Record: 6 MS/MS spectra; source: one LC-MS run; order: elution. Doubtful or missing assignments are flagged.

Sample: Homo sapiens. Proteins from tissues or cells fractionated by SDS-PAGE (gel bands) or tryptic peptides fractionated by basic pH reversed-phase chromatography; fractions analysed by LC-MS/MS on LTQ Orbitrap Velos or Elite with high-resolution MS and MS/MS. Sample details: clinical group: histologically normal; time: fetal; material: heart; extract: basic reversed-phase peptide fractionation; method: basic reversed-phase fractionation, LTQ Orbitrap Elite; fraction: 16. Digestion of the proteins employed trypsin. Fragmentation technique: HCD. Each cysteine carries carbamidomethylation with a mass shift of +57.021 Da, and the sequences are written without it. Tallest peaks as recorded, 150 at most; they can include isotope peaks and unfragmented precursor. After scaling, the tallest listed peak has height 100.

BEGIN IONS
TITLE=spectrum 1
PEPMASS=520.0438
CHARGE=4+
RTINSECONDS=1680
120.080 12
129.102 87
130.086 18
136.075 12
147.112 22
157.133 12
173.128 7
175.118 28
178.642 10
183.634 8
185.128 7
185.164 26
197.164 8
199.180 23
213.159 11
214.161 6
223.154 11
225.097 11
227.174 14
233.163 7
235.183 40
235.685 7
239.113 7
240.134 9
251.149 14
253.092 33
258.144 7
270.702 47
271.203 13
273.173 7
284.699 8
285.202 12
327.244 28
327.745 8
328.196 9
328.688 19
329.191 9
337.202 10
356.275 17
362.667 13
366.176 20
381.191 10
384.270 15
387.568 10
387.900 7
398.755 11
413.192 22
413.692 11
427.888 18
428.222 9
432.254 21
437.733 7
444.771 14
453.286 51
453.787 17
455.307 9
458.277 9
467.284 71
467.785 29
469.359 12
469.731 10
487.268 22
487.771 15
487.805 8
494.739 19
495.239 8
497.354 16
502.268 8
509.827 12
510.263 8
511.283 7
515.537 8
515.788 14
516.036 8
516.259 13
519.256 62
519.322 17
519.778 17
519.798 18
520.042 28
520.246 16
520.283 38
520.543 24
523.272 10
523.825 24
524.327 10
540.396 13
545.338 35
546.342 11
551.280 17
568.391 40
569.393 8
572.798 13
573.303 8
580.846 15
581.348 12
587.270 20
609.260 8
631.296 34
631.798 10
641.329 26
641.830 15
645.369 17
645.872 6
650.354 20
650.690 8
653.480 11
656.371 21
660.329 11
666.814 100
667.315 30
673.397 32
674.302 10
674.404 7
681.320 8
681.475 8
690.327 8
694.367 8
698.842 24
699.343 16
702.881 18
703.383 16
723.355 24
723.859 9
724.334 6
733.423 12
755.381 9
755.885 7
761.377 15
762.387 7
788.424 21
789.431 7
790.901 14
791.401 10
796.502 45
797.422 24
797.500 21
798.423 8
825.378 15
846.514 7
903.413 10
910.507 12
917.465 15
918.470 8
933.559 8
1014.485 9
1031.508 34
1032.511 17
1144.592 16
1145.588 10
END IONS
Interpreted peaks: 147.112 = y1; 432.254 = y3; 545.338 = y4; 273.173 = y4^2+; 673.397 = y5; 337.202 = y5^2+; 788.424 = y6; 917.465 = y7; 1031.508 = y8; 516.259 = y8^2+; 1144.592 = y9; 572.798 = y9^2+; 641.329 = y10^2+; 427.888 = y10^3+; 698.842 = y11^2+; 755.381 = y12^2+; 790.901 = y13^2+; 285.202 = b2; 384.270 = b3; 497.354 = b4; 568.391 = b5; 284.699 = b5^2+; 681.475 = b6; 796.502 = b7; 398.755 = b7^2+; 933.559 = b8; 467.284 = b8^2+; 523.825 = b9^2+; 580.846 = b10^2+; 387.568 = b10^3+; 645.369 = b11^2+; 702.881 = b12^2+; 129.102 = y1-H2O; 130.086 = y1-NH3; 258.144 = y2-H2O; 656.371 = y5-NH3; 328.196 = y5-H2O^2+; 328.688 = y5-NH3^2+; 1014.485 = y8-NH3; 690.327 = y11-NH3^2+; 183.634 = b3-H2O^2+; 458.277 = b8-H2O^2+; 694.367 = b12-NH3^2+; 356.275 = a3; 469.359 = a4; 540.396 = a5; 653.480 = a6; 515.537 = precursor-H2O^4+; 515.788 = precursor-NH3^4+; 520.042 = precursor^4+; 157.133 = int LA-CO; 185.128 = int LA; 185.164 = int VL-CO; 213.159 = int VL; 223.154 = int HL-CO; 225.097 = int DH-CO; 251.149 = int HL; 253.092 = int DH; 366.176 = int IDH; 329.191 = y5-NH3^2+ iso1; 387.900 = b10^3+ iso1; 428.222 = y10^3+ iso1; 467.785 = b8^2+ iso1; 516.036 = precursor-NH3^4+ iso1; 524.327 = b9^2+ iso1; 546.342 = y4 iso1; 569.393 = b5 iso1; 573.303 = y9^2+ iso1; 581.348 = b10^2+ iso1; 641.830 = y10^2+ iso1; 645.872 = b11^2+ iso1; 674.404 = y5 iso1; 699.343 = y11^2+ iso1; 703.383 = b12^2+ iso1; 755.885 = y12^2+ iso1; 789.431 = y6 iso1; 791.401 = y13^2+ iso1; 797.500 = b7 iso1; 918.470 = y7 iso1; 1032.511 = y8 iso1; 1145.588 = y9 iso1
Possible sequences:
1. RKVLAIDHLNEDQLREK (firm, 99%)

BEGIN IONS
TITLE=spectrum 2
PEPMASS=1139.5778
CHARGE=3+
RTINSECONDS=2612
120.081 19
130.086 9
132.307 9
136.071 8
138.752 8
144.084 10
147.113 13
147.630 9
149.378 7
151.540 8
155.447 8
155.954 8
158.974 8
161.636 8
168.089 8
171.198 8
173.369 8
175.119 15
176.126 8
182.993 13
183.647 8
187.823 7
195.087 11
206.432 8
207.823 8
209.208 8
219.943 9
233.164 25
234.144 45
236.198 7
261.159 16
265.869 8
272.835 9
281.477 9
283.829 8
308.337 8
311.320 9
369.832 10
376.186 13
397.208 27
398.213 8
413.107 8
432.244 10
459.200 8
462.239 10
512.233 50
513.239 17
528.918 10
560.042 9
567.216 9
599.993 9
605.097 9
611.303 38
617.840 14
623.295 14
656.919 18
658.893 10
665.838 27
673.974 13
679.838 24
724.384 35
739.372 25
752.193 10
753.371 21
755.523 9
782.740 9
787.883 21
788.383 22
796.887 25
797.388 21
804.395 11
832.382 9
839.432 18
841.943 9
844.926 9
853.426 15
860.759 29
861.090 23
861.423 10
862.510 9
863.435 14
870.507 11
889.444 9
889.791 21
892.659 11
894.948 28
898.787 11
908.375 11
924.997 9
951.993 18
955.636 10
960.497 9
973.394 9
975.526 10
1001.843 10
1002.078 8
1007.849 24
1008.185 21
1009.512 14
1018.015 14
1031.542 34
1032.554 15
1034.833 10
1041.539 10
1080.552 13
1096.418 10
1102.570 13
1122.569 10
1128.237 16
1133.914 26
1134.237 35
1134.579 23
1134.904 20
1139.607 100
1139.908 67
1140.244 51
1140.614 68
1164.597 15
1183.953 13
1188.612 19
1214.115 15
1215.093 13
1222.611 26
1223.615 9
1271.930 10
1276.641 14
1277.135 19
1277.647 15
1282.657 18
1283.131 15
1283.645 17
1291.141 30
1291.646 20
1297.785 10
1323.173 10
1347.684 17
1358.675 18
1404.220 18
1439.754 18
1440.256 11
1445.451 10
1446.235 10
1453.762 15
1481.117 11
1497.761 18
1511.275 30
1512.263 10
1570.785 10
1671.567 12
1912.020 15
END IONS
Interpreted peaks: 147.113 = y1; 234.144 = y2; 397.208 = y3; 512.233 = y4; 611.303 = y5; 724.384 = y6; 1031.542 = y9; 1282.657 = y11; 1497.761 = y13; 1912.020 = y17; 261.159 = b2; 376.186 = b3; 804.395 = b7; 960.497 = b8; 1358.675 = b11; 679.838 = b11^2+; 753.371 = b12^2+; 796.887 = b13^2+; 853.426 = b14^2+; 130.086 = y1-NH3; 787.883 = b13-H2O^2+; 844.926 = b14-NH3^2+; 894.948 = b15-H2O^2+; 951.993 = b16-NH3^2+; 233.164 = a2; 1133.914 = precursor-NH3^3+; 120.081 = immonium F; 398.213 = y3 iso1; 513.239 = y4 iso1; 788.383 = b13-H2O^2+ iso1; 797.388 = b13^2+ iso1; 1032.554 = y9 iso1
Possible sequences:
1. LFDANKDRFNHFSLTLNTNHGHILVDYSK (firm, 99%)

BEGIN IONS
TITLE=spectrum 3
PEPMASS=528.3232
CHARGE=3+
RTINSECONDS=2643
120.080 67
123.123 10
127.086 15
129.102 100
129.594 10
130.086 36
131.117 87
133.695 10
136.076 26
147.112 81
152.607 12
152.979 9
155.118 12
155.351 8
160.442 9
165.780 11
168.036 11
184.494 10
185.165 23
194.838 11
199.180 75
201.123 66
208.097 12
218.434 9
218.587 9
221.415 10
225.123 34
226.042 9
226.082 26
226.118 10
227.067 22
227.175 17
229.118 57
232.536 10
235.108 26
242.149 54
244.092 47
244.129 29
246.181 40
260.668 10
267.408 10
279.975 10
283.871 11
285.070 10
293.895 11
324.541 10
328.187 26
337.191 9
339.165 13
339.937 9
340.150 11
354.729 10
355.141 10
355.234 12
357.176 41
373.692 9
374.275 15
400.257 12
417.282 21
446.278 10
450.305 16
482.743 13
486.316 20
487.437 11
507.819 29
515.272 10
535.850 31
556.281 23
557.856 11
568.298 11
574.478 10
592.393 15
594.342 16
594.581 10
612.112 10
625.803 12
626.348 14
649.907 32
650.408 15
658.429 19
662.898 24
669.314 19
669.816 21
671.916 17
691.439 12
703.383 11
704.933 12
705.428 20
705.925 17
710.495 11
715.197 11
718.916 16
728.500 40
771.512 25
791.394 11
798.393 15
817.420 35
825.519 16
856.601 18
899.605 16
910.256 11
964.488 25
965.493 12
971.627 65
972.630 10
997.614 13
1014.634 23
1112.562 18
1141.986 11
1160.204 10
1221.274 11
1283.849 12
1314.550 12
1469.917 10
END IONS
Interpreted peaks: 147.112 = y1; 246.181 = y2; 417.282 = y3; 658.429 = y5; 771.512 = y6; 899.605 = y7; 450.305 = y7^2+; 1014.634 = y8; 507.819 = y8^2+; 242.149 = b2; 357.176 = b3; 718.916 = b12^2+; 129.102 = y1-H2O; 130.086 = y1-NH3; 400.257 = y3-NH3; 997.614 = y8-NH3; 662.898 = y11-NH3^2+; 225.123 = b2-NH3; 339.165 = b3-H2O; 340.150 = b3-NH3; 328.187 = int DLV; 355.234 = int LQL
Possible sequences:
1. LQDLVDKLQLK[Carbamyl]VK (fair, 75%)
2. [Carbamyl]-LQDLVDKLQLKVK (speculative, 20%)
3. LQDLVDK[Carbamyl]LQLKVK (speculative, 5%)
Too few site-determining ions to place the modification firmly.

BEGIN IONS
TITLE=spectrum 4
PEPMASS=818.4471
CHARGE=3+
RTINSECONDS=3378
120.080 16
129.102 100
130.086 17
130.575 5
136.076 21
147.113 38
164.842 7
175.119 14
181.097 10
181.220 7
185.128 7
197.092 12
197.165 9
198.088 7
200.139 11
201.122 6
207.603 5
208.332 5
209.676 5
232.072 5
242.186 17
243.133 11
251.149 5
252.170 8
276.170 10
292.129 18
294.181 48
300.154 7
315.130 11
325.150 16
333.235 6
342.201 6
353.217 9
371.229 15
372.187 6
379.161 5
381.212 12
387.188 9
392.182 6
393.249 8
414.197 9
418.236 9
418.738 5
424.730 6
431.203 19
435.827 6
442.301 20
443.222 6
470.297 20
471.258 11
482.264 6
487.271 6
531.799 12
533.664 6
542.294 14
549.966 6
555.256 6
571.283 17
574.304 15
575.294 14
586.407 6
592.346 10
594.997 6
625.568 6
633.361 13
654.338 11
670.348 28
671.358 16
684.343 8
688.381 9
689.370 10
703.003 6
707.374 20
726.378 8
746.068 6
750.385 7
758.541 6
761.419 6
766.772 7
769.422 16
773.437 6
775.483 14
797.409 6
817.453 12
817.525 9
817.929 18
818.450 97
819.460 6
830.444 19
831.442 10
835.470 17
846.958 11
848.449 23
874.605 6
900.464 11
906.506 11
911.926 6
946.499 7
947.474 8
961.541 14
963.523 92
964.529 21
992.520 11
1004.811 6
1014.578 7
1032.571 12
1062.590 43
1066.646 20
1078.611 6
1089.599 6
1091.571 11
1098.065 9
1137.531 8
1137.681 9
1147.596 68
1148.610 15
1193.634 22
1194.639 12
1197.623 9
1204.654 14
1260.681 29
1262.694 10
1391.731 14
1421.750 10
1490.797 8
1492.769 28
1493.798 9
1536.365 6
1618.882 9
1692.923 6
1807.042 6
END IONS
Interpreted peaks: 147.113 = y1; 294.181 = y2; 393.249 = y3; 592.346 = y5; 707.374 = y6; 835.470 = y7; 418.236 = y7^2+; 906.506 = y8; 963.523 = y9; 482.264 = y9^2+; 1062.590 = y10; 531.799 = y10^2+; 1193.634 = y11; 1421.750 = y13; 1492.769 = y14; 846.958 = y16^2+; 992.520 = y18^2+; 242.186 = b2; 371.229 = b3; 470.297 = b4; 633.361 = b5; 761.419 = b6; 381.212 = b6^2+; 848.449 = b7; 424.730 = b7^2+; 961.541 = b8; 1032.571 = b9; 1147.596 = b10; 574.304 = b10^2+; 1260.681 = b11; 1391.731 = b12; 1490.797 = b13; 129.102 = y1-H2O; 130.086 = y1-NH3; 276.170 = y2-H2O; 689.370 = y6-H2O; 946.499 = y9-NH3; 1098.065 = y20-NH3^2+; 353.217 = b3-H2O; 830.444 = b7-H2O; 442.301 = a4; 185.128 = int IA; 200.139 = int AK; 201.122 = int SI; 243.133 = int LE; 292.129 = int YQ; 300.154 = int IAD; 315.130 = int DQA; 342.201 = int LEV; 372.187 = int KDQ; 379.161 = int YQS; 387.188 = int SIAD; 392.182 = int EVY; 414.197 = int DQAV; 443.222 = int AKDQ; 120.080 = immonium F; 136.076 = immonium Y; 418.738 = y7^2+ iso1; 831.442 = b7-H2O iso1; 964.529 = y9 iso1; 1194.639 = y11 iso1
Possible sequences:
1. KLEVYQSIADLMVGAKDQAVFK (firm, 99%)

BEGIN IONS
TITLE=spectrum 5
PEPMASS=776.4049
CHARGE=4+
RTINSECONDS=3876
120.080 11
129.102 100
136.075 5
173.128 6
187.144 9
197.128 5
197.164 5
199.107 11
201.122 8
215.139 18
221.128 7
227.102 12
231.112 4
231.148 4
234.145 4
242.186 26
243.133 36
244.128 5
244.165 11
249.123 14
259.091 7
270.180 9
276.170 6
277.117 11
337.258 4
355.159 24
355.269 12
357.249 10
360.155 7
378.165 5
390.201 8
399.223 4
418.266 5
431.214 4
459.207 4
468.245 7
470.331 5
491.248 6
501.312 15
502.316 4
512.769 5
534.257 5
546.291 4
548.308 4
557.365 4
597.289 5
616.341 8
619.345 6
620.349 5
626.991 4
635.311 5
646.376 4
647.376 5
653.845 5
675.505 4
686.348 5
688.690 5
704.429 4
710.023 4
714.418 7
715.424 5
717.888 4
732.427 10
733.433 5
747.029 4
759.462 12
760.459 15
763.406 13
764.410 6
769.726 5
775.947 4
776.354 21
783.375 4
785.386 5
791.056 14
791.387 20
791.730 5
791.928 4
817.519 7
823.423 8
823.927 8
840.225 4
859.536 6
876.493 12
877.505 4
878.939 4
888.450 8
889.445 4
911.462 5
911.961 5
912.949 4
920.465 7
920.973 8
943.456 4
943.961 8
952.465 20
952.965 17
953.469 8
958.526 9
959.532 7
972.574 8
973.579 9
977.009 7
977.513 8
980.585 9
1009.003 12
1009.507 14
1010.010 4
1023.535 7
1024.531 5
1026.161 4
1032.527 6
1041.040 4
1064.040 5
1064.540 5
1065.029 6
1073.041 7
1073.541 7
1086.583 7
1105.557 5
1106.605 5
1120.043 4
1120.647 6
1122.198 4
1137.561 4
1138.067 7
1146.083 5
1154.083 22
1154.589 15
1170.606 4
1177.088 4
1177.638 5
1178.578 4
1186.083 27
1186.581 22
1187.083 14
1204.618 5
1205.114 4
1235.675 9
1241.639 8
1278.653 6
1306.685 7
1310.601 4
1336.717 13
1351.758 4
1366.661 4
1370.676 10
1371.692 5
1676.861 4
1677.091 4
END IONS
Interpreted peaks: 244.165 = y2; 501.312 = y4; 616.341 = y5; 763.406 = y6; 876.493 = y7; 1023.535 = y8; 1170.606 = y9; 1241.639 = y10; 1370.676 = y11; 823.423 = y13^2+; 952.465 = y15^2+; 635.311 = y15^3+; 1009.003 = y16^2+; 1073.041 = y17^2+; 1137.561 = y18^2+; 1186.083 = y19^2+; 791.056 = y19^3+; 242.186 = b2; 355.269 = b3; 732.427 = b6; 958.526 = b8; 1086.583 = b9; 129.102 = y1-H2O; 959.532 = y8-CH4SO; 1106.605 = y9-CH4SO; 1177.638 = y10-CH4SO; 1306.685 = y11-CH4SO; 878.939 = y14-H2O^2+; 920.465 = y15-CH4SO^2+; 943.456 = y15-H2O^2+; 943.961 = y15-NH3^2+; 977.009 = y16-CH4SO^2+; 1041.040 = y17-CH4SO^2+; 1064.040 = y17-H2O^2+; 1154.083 = y19-CH4SO^2+; 1177.088 = y19-H2O^2+; 337.258 = b3-H2O; 234.145 = b4-NH3^2+; 714.418 = b6-H2O; 1105.557 = b18-NH3^2+; 704.429 = a6; 355.159 = int PEQ; 360.155 = int EFT-H2O; 378.165 = int EFT; 390.201 = int IEF; 468.245 = int PEQI; 491.248 = int IEFT; 534.257 = int EEFK; 597.289 = int PEQIE; 120.080 = immonium F; 502.316 = y4 iso1; 715.424 = b6-H2O iso1; 733.433 = b6 iso1; 764.410 = y6 iso1; 791.387 = y19^3+ iso1; 823.927 = y13^2+ iso1; 920.973 = y15-CH4SO^2+ iso1; 952.965 = y15^2+ iso1; 953.469 = y15^2+ iso2; 977.513 = y16-CH4SO^2+ iso1; 1009.507 = y16^2+ iso1; 1010.010 = y16^2+ iso2; 1024.531 = y8 iso1; 1064.540 = y17-H2O^2+ iso1; 1073.541 = y17^2+ iso1; 1138.067 = y18^2+ iso1; 1154.589 = y19-CH4SO^2+ iso1; 1186.581 = y19^2+ iso1; 1187.083 = y19^2+ iso2
Possible sequences:
1. IKIEFTPEQIEEFKEAFM[Oxidation]LFDRTPK (firm, 99%)

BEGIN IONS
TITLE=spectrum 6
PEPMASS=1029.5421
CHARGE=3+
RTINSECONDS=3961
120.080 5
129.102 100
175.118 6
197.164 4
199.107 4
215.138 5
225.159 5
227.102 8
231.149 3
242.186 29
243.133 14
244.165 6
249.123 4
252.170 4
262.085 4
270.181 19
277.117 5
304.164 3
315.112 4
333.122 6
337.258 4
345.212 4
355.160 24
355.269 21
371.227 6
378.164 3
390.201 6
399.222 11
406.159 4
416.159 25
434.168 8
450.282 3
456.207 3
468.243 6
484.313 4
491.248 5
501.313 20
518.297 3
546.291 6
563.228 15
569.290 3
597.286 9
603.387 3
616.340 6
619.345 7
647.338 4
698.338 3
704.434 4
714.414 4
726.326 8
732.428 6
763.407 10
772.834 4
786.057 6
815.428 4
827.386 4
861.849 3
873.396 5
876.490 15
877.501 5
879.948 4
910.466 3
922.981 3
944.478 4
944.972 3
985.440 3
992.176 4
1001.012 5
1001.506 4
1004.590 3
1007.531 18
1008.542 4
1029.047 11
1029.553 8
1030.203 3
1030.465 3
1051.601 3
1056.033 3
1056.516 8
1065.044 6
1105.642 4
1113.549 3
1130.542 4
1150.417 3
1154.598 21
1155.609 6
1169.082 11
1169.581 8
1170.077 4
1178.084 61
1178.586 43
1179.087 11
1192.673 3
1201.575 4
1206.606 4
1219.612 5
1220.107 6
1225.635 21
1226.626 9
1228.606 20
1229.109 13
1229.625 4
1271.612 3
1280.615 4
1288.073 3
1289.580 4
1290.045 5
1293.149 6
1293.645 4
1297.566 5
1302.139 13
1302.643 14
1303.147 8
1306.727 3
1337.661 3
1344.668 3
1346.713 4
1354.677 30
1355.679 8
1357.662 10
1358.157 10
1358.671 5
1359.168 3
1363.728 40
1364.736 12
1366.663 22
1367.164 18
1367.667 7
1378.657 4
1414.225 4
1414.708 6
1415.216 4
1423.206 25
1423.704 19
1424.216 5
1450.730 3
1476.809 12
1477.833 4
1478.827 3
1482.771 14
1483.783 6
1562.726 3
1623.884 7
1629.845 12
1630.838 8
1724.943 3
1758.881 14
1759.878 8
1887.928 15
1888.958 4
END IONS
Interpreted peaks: 244.165 = y2; 345.212 = y3; 501.313 = y4; 616.340 = y5; 763.407 = y6; 876.490 = y7; 1007.531 = y8; 1154.598 = y9; 1225.635 = y10; 1354.677 = y11; 1482.771 = y12; 1629.845 = y13; 815.428 = y13^2+; 1758.881 = y14; 879.948 = y14^2+; 1887.928 = y15; 1001.012 = y16^2+; 1065.044 = y17^2+; 1178.084 = y19^2+; 1228.606 = y20^2+; 1302.139 = y21^2+; 1366.663 = y22^2+; 1423.206 = y23^2+; 242.186 = b2; 355.269 = b3; 484.313 = b4; 732.428 = b6; 129.102 = y1-H2O; 569.290 = y9-NH3^2+; 1337.661 = y11-NH3; 1056.033 = y17-H2O^2+; 1056.516 = y17-NH3^2+; 1169.082 = y19-H2O^2+; 1219.612 = y20-H2O^2+; 1357.662 = y22-H2O^2+; 225.159 = b2-NH3; 337.258 = b3-H2O; 714.414 = b6-H2O; 704.434 = a6; 199.107 = int TP; 215.138 = int IE-CO; 227.102 = int PE; 243.133 = int IE; 249.123 = int FT; 277.117 = int EF; 355.160 = int PEQ; 371.227 = int KIE; 378.164 = int EFT; 390.201 = int IEF; 406.159 = int EEF; 456.207 = int TPEQ; 468.243 = int PEQI; 491.248 = int IEFT; 518.297 = int KIEF; 597.286 = int PEQIE; 726.326 = int PEQIEE; 120.080 = immonium F; 877.501 = y7 iso1; 1001.506 = y16^2+ iso1; 1008.542 = y8 iso1; 1155.609 = y9 iso1; 1169.581 = y19-H2O^2+ iso1; 1170.077 = y19-H2O^2+ iso2; 1178.586 = y19^2+ iso1; 1179.087 = y19^2+ iso2; 1220.107 = y20-H2O^2+ iso1; 1229.109 = y20^2+ iso1; 1302.643 = y21^2+ iso1; 1303.147 = y21^2+ iso2; 1355.679 = y11 iso1; 1358.157 = y22-H2O^2+ iso1; 1367.164 = y22^2+ iso1; 1367.667 = y22^2+ iso2; 1423.704 = y23^2+ iso1; 1424.216 = y23^2+ iso2; 1483.783 = y12 iso1; 1630.838 = y13 iso1; 1759.878 = y14 iso1
Possible sequences:
1. IKIEFTPEQIEEFKEAFMLFDRTPK (firm, 99%)